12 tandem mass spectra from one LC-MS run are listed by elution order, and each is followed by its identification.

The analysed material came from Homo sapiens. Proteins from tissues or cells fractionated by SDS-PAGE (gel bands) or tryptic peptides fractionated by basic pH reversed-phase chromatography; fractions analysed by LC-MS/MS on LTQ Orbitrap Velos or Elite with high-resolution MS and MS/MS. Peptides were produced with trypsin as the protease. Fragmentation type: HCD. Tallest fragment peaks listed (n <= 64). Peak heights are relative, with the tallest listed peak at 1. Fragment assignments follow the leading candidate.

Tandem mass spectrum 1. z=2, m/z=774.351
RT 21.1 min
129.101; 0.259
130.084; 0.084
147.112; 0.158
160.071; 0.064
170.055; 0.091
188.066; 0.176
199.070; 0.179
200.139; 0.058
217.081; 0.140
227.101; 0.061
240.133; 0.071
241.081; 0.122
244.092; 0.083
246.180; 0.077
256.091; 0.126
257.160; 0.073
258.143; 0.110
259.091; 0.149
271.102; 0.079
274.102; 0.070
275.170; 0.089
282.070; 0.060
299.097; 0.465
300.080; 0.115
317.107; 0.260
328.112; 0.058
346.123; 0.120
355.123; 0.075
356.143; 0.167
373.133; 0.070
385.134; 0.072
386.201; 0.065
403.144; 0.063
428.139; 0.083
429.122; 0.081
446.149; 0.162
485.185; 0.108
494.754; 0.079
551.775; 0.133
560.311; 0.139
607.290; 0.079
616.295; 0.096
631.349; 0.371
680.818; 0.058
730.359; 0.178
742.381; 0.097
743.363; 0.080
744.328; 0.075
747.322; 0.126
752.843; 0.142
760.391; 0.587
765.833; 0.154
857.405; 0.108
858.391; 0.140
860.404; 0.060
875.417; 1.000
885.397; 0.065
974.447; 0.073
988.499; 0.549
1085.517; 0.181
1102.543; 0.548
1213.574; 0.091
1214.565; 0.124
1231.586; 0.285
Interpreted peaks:
y(1)+ +K	147.112
y(2)+ +Q	275.170
y(4)+ +RE	560.311
y(5)+ +A	631.349
y(6)+ +E	760.391
y(7)+ +D	875.417
y(8)+ +L	988.499
y(8)++	494.754
y(9)+ +N	1102.543
y(9)++	551.775
y(10)+ +E	1231.586
y(10)++	616.295
y(11)++ +E	680.818
b(2)+ +[Carbamyl]-GS	188.066
b(3)+ +E	317.107
b(4)+ +E	446.149
y(1)-H2O+	129.101
y(1)-NH3+	130.084
y(2)-H2O+	257.160
y(2)-NH3+	258.143
y(3)-H2O+	386.201
y(6)-H2O+	742.381
y(6)-NH3+	743.363
y(7)-H2O+	857.405
y(7)-NH3+	858.391
y(9)-NH3+	1085.517
y(10)-H2O+	1213.574
y(10)-NH3+	1214.565
y(10)-H2O++	607.290
b(2)-H2O+	170.055
b(3)-H2O+	299.097
b(4)-H2O+	428.139
a(2)+	160.071
prec-NH3++	765.833
SE-H2O internal	199.070
SE internal	217.081
EE-H2O internal	241.081
EN internal	244.092
EE internal	259.091
SEE-H2O internal	328.112
SEE internal	346.123
EEN-H2O internal	355.123
EEN internal	373.133
Best match: [Carbamyl]-GSEENLDEAREQK
Conf.: almost certain
Calculated mass: 1546.6859 Da
Matched intensity: 81%
Protein: Alpha-adducin (ADD1, P35611)
Order not shown by the fragments: G1-S2, R10-E11

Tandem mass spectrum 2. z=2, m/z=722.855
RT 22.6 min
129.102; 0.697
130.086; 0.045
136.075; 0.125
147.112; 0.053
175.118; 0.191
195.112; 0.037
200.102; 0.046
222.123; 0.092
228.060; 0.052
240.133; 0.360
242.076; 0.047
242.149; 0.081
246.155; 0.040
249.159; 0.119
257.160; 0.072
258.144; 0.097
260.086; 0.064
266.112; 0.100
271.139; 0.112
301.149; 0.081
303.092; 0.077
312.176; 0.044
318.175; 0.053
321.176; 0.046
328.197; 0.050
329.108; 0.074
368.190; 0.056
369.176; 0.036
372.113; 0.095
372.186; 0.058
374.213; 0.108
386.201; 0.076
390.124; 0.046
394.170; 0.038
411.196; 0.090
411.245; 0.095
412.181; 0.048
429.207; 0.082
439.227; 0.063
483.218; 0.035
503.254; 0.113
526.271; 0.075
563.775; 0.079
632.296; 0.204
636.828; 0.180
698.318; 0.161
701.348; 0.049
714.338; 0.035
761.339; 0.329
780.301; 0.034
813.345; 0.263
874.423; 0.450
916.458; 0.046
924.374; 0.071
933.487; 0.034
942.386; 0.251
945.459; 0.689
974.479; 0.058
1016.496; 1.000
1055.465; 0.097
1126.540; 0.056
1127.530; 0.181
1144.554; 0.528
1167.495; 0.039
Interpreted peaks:
y(1)+ +R	175.118
y(2)+ +A	246.155
y(3)+ +Q	374.213
y(4)+ +E	503.254
y(5)+ +E	632.296
y(6)+ +E	761.339
y(7)+ +L	874.423
y(8)+ +A	945.459
y(9)+ +A	1016.496
y(10)+ +Q	1144.554
y(11)++ +K	636.828
b(2)+ +[Carbamyl]-EK	301.149
b(3)+ +Q	429.207
y(10)-H2O+	1126.540
y(10)-NH3+	1127.530
y(10)-H2O++	563.775
b(3)-H2O+	411.196
b(3)-NH3+	412.181
b(4)-NH3+	483.218
prec-NH3++	714.338
QA internal	200.102
KQ internal	257.160
QAA internal	271.139
KQA internal	328.197
Best match: [Carbamyl]-EKQAALEEEQAR
Conf.: almost certain
Calculated mass: 1443.6954 Da
Matched intensity: 55%
Protein: Phosphatidylinositol-binding clathrin assembly protein (PICALM, Q13492)
Order not shown by the fragments: none

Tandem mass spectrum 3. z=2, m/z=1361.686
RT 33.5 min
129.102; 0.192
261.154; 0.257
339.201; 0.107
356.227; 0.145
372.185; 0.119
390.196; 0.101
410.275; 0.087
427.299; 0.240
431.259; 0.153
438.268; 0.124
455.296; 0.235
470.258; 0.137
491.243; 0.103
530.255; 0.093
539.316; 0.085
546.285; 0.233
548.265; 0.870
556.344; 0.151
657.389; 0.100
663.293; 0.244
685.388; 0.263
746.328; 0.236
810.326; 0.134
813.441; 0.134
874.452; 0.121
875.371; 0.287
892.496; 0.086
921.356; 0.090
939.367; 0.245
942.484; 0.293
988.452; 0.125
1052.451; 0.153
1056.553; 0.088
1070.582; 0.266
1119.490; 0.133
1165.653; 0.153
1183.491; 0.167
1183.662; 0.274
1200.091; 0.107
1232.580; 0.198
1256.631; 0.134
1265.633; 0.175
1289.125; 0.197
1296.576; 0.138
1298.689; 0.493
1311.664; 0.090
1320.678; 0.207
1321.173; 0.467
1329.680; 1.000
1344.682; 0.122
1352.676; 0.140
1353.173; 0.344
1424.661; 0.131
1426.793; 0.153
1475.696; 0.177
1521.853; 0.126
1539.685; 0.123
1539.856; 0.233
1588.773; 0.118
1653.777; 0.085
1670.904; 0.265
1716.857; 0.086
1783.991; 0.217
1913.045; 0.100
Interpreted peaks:
y(2)+ +NK	261.154
y(3)+ +E	390.196
y(4)+ +T	491.243
y(5)+ +G	548.265
y(6)+ +D	663.293
y(7)+ +M[Oxidation]	810.326
y(8)+ +E	939.367
y(9)+ +I	1052.451
y(10)+ +M	1183.491
y(11)+ +L	1296.576
y(12)+ +K	1424.661
y(13)+ +D	1539.685
b(3)+ +KLN	356.227
b(4)+ +V	455.296
b(5)+ +T	556.344
b(6)+ +E	685.388
b(7)+ +Q	813.441
b(8)+ +E	942.484
b(9)+ +K	1070.582
b(10)+ +I	1183.662
b(11)+ +D	1298.689
b(12)+ +K	1426.793
b(13)+ +L	1539.856
b(14)+ +M	1670.904
b(15)+ +I	1783.991
b(15)++	892.496
b(16)+ +E	1913.045
y(1)-H2O+	129.102
y(3)-H2O+	372.185
y(5)-H2O+	530.255
y(7)-CH4SO+	746.328
y(8)-CH4SO+	875.371
y(8)-H2O+	921.356
y(9)-CH4SO+	988.452
y(10)-CH4SO+	1119.490
y(13)-CH4SO+	1475.696
y(14)-CH4SO+	1588.773
y(21)-NH3++	1232.580
y(22)-NH3++	1289.125
b(3)-NH3+	339.201
b(4)-NH3+	438.268
b(5)-NH3+	539.316
b(10)-H2O+	1165.653
b(13)-H2O+	1521.853
a(4)+	427.299
a(6)+	657.389
prec-CH4SO++	1329.680
prec-H2O++	1352.676
prec-NH3++	1353.173
Best match: KLNVTEQEKIDKLMIEM[Oxidation]DGTENK
Conf.: almost certain
Calculated mass: 2721.3565 Da
Matched intensity: 82%
Protein: Alpha-enolase (ENO1, P06733)
Order not shown by the fragments: K1-N3, N22-K23

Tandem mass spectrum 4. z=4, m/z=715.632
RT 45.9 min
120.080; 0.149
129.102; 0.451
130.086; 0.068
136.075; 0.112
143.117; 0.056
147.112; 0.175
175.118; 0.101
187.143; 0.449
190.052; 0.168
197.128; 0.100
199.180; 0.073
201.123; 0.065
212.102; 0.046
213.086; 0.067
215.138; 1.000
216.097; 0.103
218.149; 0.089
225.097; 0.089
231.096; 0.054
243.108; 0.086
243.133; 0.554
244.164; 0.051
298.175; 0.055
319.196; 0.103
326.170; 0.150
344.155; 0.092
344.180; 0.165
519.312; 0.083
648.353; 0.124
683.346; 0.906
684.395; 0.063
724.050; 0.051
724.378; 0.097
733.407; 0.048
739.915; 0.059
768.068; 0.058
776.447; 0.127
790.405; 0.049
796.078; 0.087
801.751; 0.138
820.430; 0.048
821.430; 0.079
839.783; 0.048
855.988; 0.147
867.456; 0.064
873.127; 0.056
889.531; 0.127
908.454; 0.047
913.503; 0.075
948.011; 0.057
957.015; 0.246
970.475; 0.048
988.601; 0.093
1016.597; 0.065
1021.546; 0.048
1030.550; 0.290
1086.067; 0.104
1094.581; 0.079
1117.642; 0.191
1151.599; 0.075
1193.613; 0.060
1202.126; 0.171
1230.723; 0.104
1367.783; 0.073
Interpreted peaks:
y(1)+ +K	147.112
y(2)+ +A	218.149
y(3)+ +T	319.196
y(5)+ +SL	519.312
y(6)+ +E	648.353
y(7)+ +K	776.447
y(8)+ +L	889.531
y(9)+ +V	988.601
y(10)+ +E	1117.642
y(11)+ +I	1230.723
y(12)+ +H	1367.783
y(12)++	684.395
y(15)++ +SKQ	855.988
y(16)++ +D	913.503
y(17)++ +S	957.015
y(18)++ +F	1030.550
y(19)++ +Q	1094.581
y(20)++ +N	1151.599
y(20)+++	768.068
y(21)++ +T	1202.126
y(21)+++	801.751
y(23)+++ +TL	873.127
b(2)+ +LE	243.133
b(3)+ +T	344.180
y(1)-H2O+	129.102
y(1)-NH3+	130.086
y(2)-NH3+	201.123
y(13)-NH3++	739.915
y(17)-H2O++	948.011
y(18)-H2O++	1021.546
y(19)-NH3++	1086.067
y(21)-NH3++	1193.613
b(3)-H2O+	326.170
a(2)+	215.138
ET-H2O internal	213.086
TN internal	216.097
ET internal	231.096
NQ internal	243.108
TNQ internal	344.155
imm F	120.080
Best match: LETLTNQFSDSKQHIEVLKESLTAK
Conf.: almost certain
Calculated mass: 2858.5026 Da
Matched intensity: 67%
Protein: ELKS/Rab6-interacting/CAST family member 1 (ERC1, Q8IUD2)
Order not shown by the fragments: L1-E2, S11-Q13, S21-L22

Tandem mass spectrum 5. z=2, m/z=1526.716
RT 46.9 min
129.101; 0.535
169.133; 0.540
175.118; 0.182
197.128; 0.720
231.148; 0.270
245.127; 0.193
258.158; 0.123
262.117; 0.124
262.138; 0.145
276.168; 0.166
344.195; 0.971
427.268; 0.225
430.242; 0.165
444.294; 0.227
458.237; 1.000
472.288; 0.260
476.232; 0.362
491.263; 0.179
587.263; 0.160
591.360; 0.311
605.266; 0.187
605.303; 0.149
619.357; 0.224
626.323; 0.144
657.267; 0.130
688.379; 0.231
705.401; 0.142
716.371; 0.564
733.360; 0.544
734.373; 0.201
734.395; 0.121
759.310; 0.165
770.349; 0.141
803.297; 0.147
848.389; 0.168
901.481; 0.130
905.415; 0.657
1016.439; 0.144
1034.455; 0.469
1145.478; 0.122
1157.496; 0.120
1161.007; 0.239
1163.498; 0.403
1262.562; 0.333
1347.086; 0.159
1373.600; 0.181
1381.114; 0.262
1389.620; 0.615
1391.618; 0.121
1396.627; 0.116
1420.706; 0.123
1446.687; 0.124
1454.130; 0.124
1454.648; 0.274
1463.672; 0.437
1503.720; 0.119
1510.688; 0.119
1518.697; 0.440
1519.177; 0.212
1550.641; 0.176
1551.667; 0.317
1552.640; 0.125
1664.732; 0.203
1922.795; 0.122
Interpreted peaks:
y(2)+ +DK	262.138
y(4)+ +DV	476.232
y(5)+ +E	605.266
y(6)+ +K	733.360
y(7)+ +D	848.389
y(8)+ +G	905.415
y(9)+ +E	1034.455
y(10)+ +E	1163.498
y(11)+ +V	1262.562
y(13)+ +C[Carbamidomethyl]Q	1550.641
b(2)+ +KF	276.168
b(4)+ +PV	472.288
b(5)+ +F	619.357
b(8)+ +NPA	901.481
y(1)-H2O+	129.101
y(5)-H2O+	587.263
y(9)-H2O+	1016.439
y(10)-H2O+	1145.478
y(12)-NH3+	1373.600
y(25)-NH3++	1454.130
b(2)-H2O+	258.158
b(6)-NH3+	716.371
a(4)+	444.294
a(5)+	591.360
FPV internal	344.195
PVFN internal	458.237
FPVF internal	491.263
PVFNPA internal	626.323
PATEEE internal	657.267
Best match: KFPVFNPATEEELC[Carbamidomethyl]QVEEGDKEDVDK
Conf.: almost certain
Calculated mass: 3051.4019 Da
Matched intensity: 53%
Protein: Aldehyde dehydrogenase 1A1 (ALDH1A1, P00352)
Order not shown by the fragments: K1-F2, P3-V4, N6-A8, T9-L13, C14-Q15, D23-V24, D25-K26

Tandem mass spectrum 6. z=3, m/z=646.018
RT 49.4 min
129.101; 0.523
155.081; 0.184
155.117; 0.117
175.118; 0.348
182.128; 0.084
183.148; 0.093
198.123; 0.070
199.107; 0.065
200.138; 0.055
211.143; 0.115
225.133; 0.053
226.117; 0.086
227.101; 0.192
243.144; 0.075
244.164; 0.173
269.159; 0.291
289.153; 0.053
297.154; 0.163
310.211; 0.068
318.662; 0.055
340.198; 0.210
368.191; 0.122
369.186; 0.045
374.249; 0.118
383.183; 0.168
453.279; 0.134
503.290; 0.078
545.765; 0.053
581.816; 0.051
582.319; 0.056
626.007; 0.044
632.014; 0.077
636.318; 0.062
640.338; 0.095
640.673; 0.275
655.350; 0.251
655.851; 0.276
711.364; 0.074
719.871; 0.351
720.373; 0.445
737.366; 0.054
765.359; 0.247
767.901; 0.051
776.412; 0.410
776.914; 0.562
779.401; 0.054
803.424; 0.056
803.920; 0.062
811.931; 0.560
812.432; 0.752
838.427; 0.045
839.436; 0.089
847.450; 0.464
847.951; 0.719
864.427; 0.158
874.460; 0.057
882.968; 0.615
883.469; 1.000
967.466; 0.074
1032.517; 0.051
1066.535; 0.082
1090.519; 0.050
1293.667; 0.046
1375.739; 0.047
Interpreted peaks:
y(1)+ +R	175.118
y(3)+ +AK	374.249
y(4)+ +E	503.290
y(6)+ +FE	779.401
y(9)++ +LNR	581.816
y(10)++ +F	655.350
y(11)++ +E	719.871
y(12)++ +L	776.412
y(13)++ +A	811.931
y(14)++ +A	847.450
y(15)++ +A	882.968
b(2)+ +[Carbamyl]-KA	243.144
y(8)-NH3+	1032.517
y(11)-NH3++	711.364
y(12)-NH3++	767.901
y(13)-NH3++	803.424
y(15)-NH3++	874.460
b(2)-H2O+	225.133
b(2)-NH3+	226.117
b(3)-NH3+	297.154
b(4)-NH3+	368.191
prec-NH3+++	640.338
y(9)++ 13C	582.319
y(10)++ 13C	655.851
y(11)++ 13C	720.373
y(12)++ 13C	776.914
y(13)-NH3++ 13C	803.920
y(13)++ 13C	812.432
y(14)++ 13C	847.951
y(15)++ 13C	883.469
Best match: [Carbamyl]-KAAALEFLNRFEEAKR
Conf.: almost certain
Calculated mass: 1935.0326 Da
Matched intensity: 66%
Protein: Stress-induced-phosphoprotein 1 (STIP1, P31948)
Order not shown by the fragments: L8-R10, F11-E12, A14-K15

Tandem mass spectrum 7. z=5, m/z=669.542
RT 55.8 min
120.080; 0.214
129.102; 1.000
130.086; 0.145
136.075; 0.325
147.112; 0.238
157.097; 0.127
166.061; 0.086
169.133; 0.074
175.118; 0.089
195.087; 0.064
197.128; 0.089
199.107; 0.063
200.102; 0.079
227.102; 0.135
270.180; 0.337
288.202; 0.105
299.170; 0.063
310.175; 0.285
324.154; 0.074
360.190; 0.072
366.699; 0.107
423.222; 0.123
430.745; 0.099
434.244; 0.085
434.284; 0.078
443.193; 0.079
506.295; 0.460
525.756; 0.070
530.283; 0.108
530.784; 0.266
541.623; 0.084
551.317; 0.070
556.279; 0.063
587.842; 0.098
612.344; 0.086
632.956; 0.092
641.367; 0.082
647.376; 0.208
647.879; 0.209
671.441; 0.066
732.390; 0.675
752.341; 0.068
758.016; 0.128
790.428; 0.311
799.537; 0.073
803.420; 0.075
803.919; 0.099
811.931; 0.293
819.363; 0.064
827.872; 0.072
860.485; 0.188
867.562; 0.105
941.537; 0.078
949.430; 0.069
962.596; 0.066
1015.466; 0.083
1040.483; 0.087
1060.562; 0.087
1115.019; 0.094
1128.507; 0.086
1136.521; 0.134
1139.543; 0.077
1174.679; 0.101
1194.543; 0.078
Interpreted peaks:
y(1)+ +K	147.112
y(2)+ +Y	310.175
y(4)+ +PV	506.295
y(6)+ +PE	732.390
y(6)++	366.699
y(7)+ +K	860.485
y(7)++	430.745
b(15)++	827.872
b(17)+++ +LE	632.956
b(20)++ +FLD	1136.521
b(20)+++	758.016
y(1)-H2O+	129.102
y(1)-NH3+	130.086
y(8)-H2O+	941.537
b(15)-NH3++	819.363
PEP internal	324.154
PVY internal	360.190
PEPV internal	423.222
imm F	120.080
imm Y	136.075
Best match: [Carbamyl]-AQGHGAKGDNVYEFHLEFLDLVKPEPVYK
Conf.: highly likely
Calculated mass: 3342.6673 Da
Matched intensity: 49%
Protein: Very-long-chain (3R)-3-hydroxyacyl-CoA dehydratase 3 (HACD3, Q9P035)
Order not shown by the fragments: A1-H15, L16-E17, F18-D20, L21-V22, P24-E25, P26-V27

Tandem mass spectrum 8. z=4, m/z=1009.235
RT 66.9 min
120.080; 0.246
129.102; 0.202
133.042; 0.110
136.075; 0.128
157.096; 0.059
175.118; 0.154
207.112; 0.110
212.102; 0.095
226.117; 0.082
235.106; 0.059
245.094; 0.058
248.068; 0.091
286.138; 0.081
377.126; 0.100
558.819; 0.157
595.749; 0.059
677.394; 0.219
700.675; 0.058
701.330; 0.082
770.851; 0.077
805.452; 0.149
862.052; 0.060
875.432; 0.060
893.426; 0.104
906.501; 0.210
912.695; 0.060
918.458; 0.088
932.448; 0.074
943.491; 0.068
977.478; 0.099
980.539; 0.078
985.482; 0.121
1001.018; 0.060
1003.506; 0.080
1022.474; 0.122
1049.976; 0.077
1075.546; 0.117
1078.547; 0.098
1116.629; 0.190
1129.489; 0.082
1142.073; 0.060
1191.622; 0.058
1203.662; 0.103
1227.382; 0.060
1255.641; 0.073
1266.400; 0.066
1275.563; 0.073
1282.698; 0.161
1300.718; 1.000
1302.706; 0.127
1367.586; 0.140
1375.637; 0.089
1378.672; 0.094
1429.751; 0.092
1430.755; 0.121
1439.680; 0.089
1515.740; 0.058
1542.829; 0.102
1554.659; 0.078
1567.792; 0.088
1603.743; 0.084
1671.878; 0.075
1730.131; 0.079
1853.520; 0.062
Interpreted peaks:
y(1)+ +R	175.118
y(5)+	677.394
y(6)+ +Q	805.452
y(7)+ +T	906.501
y(9)+ +PL	1116.629
y(9)++	558.819
y(10)+ +S	1203.662
y(11)+ +P	1300.718
y(12)+ +E	1429.751
y(13)+ +L	1542.829
y(14)+ +E	1671.878
y(26)++	1567.792
b(2)+ +FS	235.106
b(22)++	1367.586
y(11)-H2O+	1282.698
b(3)-H2O+	377.126
a(2)+	207.112
PM[Oxidation] internal	245.094
SC[Carbamidomethyl] internal	248.068
imm F	120.080
imm C(cam)	133.042
imm Y	136.075
y(12)+ 13C	1430.755
Best match: FSC[Carbamidomethyl]TDC[Carbamidomethyl]EPM[Oxidation]VIDKLPFDKYELEPSPLTQFILER
Conf.: highly likely
Calculated mass: 4032.9199 Da
Matched intensity: 53%
Protein: Integrator complex subunit 6 (INTS6, Q9UL03)
Order not shown by the fragments: F1-S2, C3-E7, P8-Y19, P25-L26, F29-E32

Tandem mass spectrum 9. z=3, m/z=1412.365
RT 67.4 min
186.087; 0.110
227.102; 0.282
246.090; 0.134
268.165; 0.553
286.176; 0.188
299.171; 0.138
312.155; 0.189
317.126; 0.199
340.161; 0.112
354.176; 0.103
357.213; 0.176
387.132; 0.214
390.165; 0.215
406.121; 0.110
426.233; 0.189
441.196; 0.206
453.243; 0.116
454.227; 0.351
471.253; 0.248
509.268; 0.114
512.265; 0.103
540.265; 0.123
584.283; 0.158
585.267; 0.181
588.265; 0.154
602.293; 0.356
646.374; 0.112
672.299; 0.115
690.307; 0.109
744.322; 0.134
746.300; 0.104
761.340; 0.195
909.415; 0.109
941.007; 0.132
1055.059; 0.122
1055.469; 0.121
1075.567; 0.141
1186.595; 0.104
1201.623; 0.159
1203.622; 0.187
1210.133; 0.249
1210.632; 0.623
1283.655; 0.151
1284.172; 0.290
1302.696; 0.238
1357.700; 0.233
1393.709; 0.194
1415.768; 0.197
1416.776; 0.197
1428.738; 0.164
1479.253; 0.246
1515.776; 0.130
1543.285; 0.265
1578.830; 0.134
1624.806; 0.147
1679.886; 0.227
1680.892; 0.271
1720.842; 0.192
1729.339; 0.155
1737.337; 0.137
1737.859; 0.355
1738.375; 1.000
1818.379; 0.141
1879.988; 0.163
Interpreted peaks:
y(5)+	646.374
y(9)+	1075.567
y(10)+ +Q	1203.622
y(11)+ +V	1302.696
y(12)+ +L	1415.768
y(13)+ +Y	1578.830
y(14)+ +T	1679.886
y(16)+ +SI	1879.988
y(21)++	1210.133
y(22)++ +F	1283.655
y(31)++	1737.337
b(3)+ +ATI	286.176
b(4)+ +A	357.213
b(5)+ +N	471.253
b(6)+ +M	602.293
b(32)++	1737.859
y(10)-NH3+	1186.595
y(21)-NH3++	1201.623
b(3)-H2O+	268.165
b(5)-H2O+	453.243
b(5)-NH3+	454.227
b(6)-H2O+	584.283
b(6)-NH3+	585.267
b(7)-H2O+	744.322
b(32)-NH3++	1729.339
IAN internal	299.171
PVD internal	312.155
ANM internal	317.126
C[Carbamidomethyl]PE internal	387.132
PEY internal	390.165
NMC[Carbamidomethyl] internal	406.121
PVDE internal	441.196
PVDEV internal	540.265
y(21)++ 13C	1210.632
y(12)+ 13C	1416.776
y(14)+ 13C	1680.892
b(32)++ 13C	1738.375
Best match: ATIANMC[Carbamidomethyl]PEYGATAAFFPVDEVSITYLVQTGRDEEKLK
Conf.: highly likely
Calculated mass: 4234.0602 Da
Matched intensity: 67%
Protein: Cytoplasmic aconitate hydratase (ACO1, P21399)
Order not shown by the fragments: A1-I3, P8-F16, P18-V22, S23-I24, T30-R32, E34-K38

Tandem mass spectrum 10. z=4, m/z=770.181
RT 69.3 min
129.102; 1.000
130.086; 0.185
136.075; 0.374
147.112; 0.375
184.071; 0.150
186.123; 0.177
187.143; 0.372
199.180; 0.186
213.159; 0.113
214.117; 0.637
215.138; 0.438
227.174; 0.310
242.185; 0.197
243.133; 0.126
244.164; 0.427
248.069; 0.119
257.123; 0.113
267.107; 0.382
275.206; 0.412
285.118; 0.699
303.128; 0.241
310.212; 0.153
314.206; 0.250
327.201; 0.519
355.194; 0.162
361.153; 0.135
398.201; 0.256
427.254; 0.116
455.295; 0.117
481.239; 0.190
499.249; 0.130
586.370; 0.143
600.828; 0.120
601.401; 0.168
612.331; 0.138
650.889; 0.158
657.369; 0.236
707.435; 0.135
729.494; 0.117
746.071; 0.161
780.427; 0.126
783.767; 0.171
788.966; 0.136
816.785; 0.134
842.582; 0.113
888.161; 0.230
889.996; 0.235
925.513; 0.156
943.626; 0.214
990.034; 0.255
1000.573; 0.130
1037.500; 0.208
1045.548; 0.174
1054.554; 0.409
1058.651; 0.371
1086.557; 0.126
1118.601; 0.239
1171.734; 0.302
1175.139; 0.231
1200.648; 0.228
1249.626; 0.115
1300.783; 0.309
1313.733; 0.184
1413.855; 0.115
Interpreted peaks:
y(1)+ +K	147.112
y(2)+ +K	275.206
y(5)+ +NLV	601.401
y(6)+ +K	729.494
y(7)+ +I	842.582
y(8)+ +T	943.626
y(9)+ +D	1058.651
y(10)+ +L	1171.734
y(10)++	586.370
y(11)+ +E	1300.783
y(11)++	650.889
y(12)+ +L	1413.855
y(12)++	707.435
y(13)++ +Y	788.966
y(15)++ +SD	889.996
y(16)++ +A	925.513
y(17)++ +E	990.034
y(18)++ +E	1054.554
y(19)++ +K	1118.601
y(19)+++	746.071
y(20)++ +L	1175.139
y(20)+++	783.767
y(21)+++ +V	816.785
y(23)+++ +TL	888.161
b(3)+ +[Carbamyl]-GTT	303.128
y(1)-H2O+	129.102
y(1)-NH3+	130.086
y(18)-H2O++	1045.548
b(2)-H2O+	184.071
b(3)-H2O+	285.118
b(4)-H2O+	398.201
b(5)-H2O+	499.249
b(6)-H2O+	612.331
TI-CO internal	187.143
LV internal	213.159
TI internal	215.138
LK internal	242.185
LE internal	243.133
TLV internal	314.206
NLV internal	327.201
KNLV internal	455.295
imm Y	136.075
Best match: [Carbamyl]-GTTITLVLKEEASDYLELDTIKNLVKK
Conf.: almost certain
Calculated mass: 3076.6907 Da
Matched intensity: 70%
Protein: Endoplasmin (HSP90B1, P14625)
Order not shown by the fragments: G1-T3, T5-L6, S13-D14, N23-V25

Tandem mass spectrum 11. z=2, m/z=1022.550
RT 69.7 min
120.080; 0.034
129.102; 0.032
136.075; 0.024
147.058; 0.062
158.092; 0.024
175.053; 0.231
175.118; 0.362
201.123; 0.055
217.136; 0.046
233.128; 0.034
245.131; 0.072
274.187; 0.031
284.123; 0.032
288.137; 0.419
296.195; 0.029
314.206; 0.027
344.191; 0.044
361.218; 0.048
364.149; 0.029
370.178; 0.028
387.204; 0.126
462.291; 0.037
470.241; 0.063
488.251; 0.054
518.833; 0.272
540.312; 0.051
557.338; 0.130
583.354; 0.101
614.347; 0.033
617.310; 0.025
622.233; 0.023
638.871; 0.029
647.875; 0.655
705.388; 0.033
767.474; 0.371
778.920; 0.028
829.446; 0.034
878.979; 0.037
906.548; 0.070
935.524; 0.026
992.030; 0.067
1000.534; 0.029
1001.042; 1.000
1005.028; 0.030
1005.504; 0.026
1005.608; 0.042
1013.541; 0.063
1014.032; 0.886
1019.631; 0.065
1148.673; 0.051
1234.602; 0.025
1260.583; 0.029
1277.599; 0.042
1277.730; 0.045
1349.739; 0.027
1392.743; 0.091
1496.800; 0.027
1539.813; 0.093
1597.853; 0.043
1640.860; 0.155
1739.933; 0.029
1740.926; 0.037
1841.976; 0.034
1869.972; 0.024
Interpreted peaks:
y(1)+ +R	175.118
y(2)+ +V	274.187
y(3)+ +S	361.218
y(5)+ +PV	557.338
y(7)+ +PL	767.474
y(8)++ +R	462.291
y(9)++ +L	518.833
y(10)++ +E	583.354
y(11)++ +E	647.875
y(12)++ +D	705.388
y(13)++ +F	778.920
y(14)++ +T	829.446
y(15)++ +V	878.979
y(16)++ +L	935.524
b(1)+ +[Carbamyl]-M	175.053
b(2)+ +L	288.137
b(3)+ +V	387.204
b(4)+ +T	488.251
b(16)+	1869.972
y(1)-NH3+	158.092
y(3)-NH3+	344.191
y(5)-NH3+	540.312
y(8)-NH3+	906.548
y(9)-NH3+	1019.631
y(10)-NH3+	1148.673
y(11)-H2O++	638.871
y(12)-NH3+	1392.743
y(13)-NH3+	1539.813
y(14)-NH3+	1640.860
y(15)-NH3+	1739.933
b(4)-H2O+	470.241
b(5)-H2O+	617.310
b(10)-NH3+	1260.583
a(1)+	147.058
a(16)+	1841.976
prec-H2O++	1013.541
prec-NH3++	1014.032
VT internal	201.123
LVT-H2O internal	296.195
LVT internal	314.206
TFD internal	364.149
imm F	120.080
y(15)-NH3+ 13C	1740.926
Best match: [Carbamyl]-MLVTFDEELRPLPVSVR
Conf.: almost certain
Calculated mass: 2043.0823 Da
Matched intensity: 75%
Protein: 26S proteasome non-ATPase regulatory subunit 2 (PSMD2, Q13200)
Order not shown by the fragments: P11-L12, P13-V14

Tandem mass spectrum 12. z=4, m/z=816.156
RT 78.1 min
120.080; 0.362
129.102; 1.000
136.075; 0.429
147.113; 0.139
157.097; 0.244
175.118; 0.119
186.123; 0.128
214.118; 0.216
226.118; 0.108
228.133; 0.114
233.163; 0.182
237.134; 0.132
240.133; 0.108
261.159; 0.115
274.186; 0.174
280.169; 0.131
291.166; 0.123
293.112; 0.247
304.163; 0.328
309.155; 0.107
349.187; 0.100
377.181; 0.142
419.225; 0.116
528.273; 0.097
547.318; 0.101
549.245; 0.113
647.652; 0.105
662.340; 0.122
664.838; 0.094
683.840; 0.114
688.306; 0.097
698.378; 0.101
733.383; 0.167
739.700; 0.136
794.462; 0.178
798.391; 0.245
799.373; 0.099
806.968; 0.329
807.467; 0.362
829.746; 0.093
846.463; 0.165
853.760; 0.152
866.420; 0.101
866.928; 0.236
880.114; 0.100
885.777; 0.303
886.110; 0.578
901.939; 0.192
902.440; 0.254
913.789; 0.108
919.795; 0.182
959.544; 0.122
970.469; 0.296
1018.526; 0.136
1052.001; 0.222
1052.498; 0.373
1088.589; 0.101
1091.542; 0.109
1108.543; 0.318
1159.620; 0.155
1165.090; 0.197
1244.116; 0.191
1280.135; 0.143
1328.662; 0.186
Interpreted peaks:
y(1)+ +R	175.118
y(2)+ +V	274.186
y(4)++ +RE	280.169
y(11)++	683.840
y(14)++ +HLD	866.420
y(15)++ +A	901.939
y(16)++ +H	970.469
y(17)++ +Y	1052.001
y(18)++ +L	1108.543
y(19)++ +I	1165.090
y(21)++ +GT	1244.116
y(21)+++	829.746
y(23)+++ +PA	885.777
b(2)+ +[Carbamyl]-GI	214.118
b(3)+ +Y	377.181
a(2)+	186.123
a(3)+	349.187
PAG internal	226.118
imm F	120.080
imm Y	136.075
y(23)+++ 13C	886.110
y(15)++ 13C	902.440
y(17)++ 13C	1052.498
Best match: [Carbamyl]-GIYETPAGTILYHAHLDIEAFTMDREVR
Conf.: almost certain
Calculated mass: 3260.5924 Da
Matched intensity: 42%
Protein: Argininosuccinate synthase (ASS1, P00966)
Order not shown by the fragments: G1-I2, E4-T5, P6-A7, G8-T9, H15-D17, I18-D24, R25-E26